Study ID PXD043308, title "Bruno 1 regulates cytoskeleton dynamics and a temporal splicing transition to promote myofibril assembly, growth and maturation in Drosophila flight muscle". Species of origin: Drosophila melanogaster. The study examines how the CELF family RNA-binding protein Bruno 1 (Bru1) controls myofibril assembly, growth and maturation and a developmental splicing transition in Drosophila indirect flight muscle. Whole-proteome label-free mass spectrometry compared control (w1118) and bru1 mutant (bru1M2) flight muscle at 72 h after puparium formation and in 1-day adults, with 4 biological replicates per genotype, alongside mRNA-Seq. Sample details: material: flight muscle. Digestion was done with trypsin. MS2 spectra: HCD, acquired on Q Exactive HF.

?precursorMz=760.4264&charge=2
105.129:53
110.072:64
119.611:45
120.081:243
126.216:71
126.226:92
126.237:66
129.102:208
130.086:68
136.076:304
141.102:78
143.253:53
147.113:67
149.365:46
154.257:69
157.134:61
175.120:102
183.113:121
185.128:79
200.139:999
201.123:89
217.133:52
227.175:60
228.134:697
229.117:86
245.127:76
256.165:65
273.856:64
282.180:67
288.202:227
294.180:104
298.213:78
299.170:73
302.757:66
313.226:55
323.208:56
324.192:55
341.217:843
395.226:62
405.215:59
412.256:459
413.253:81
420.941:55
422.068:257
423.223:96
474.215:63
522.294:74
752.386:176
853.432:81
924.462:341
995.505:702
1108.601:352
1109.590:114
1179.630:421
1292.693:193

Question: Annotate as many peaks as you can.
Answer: y1 +K (147.113), y2 +F (294.180), y3 +E (423.223), y4 +V (522.294), y6 +TE (752.386), y7 +T (853.432), y8 +A (924.462), y9 +A (995.505), y10 +I (1108.601), y11 +A (1179.630), y12 +L (1292.693), b2 +NL (228.134), b3 +L (341.217), b4 +A (412.256), y1-H2O (129.102), y1-NH3 (130.086), y3-H2O (405.215), b3-H2O (323.208), b3-NH3 (324.192), b4-NH3 (395.226), a2 (200.139), a3 (313.226), internal LA-CO (157.134), internal LA (185.128), internal EV-CO (201.123), internal LL (227.175), internal EV (229.117), internal AIA (256.165), internal LLA (298.213), immonium F (120.081)

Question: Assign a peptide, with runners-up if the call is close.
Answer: NLLAIAATTEVEFK
Confidence: 0.99

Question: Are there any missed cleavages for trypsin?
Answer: Missed cleavages: none.

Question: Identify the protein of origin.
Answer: Large ribosomal subunit protein uL10 (RpLP0, P19889), residues 247 to 260.